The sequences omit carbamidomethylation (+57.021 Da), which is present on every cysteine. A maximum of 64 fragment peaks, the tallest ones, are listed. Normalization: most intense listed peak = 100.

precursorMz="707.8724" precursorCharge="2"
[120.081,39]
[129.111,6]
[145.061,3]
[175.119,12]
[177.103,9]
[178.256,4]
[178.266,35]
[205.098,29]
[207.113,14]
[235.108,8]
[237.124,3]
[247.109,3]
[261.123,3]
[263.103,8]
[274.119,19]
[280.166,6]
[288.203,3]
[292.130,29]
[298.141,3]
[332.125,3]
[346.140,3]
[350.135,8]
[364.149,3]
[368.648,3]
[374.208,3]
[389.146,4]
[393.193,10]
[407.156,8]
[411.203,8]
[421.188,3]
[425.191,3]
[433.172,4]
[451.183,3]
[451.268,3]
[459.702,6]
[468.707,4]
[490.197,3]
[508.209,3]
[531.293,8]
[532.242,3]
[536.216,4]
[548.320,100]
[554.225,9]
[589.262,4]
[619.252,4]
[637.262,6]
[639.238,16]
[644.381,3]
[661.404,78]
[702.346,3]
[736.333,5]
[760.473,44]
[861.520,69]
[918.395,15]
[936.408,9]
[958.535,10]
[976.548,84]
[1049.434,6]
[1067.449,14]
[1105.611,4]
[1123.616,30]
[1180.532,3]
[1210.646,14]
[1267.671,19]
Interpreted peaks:
- 175.12: y1
- 288.20: y2
- 451.27: y3
- 548.32: y4
- 661.40: y5
- 760.47: y6
- 861.52: y7
- 976.55: y8
- 1123.62: y9
- 1210.65: y10
- 1267.67: y11
- 205.10: b2
- 292.13: b3
- 554.23: b5
- 531.29: y4-17
- 644.38: y5-17
- 958.54: y8-18
- 1105.61: y9-18
- 274.12: b3-18
- 421.19: b4-18
- 536.22: b5-18
- 637.26: b6-18
- 736.33: b7-18
- 177.10: a2
- 145.06: GS internal
- 207.11: SF-28 internal
- 235.11: SF internal
- 261.12: PY internal
- 263.10: FD internal
- 332.13: SFD-18 internal
- 346.14: FDT-18 internal
- 350.14: SFD internal
- 364.15: FDT internal
- 374.21: LPY internal
- 407.16: GSFD internal
- 451.18: SFDT internal
- 120.08: imm. F
Peptide: FGSFDTVLPYLR
Conf.: 99%
Alternative assignments: n/a
Modified residues: none
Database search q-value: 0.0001
From protein: Thioredoxin peroxidase (RHE_CH01791, Q2K9A0)
Position in protein: 201-212
Neutral mass: 1413.730 Da
Order not shown by the fragments: none

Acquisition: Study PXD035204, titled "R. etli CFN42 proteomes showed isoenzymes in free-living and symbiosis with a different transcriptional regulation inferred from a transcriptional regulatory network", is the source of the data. Biological source: Rhizobium etli CFN 42. Digest: trypsin. Setup: LTQ, HCD.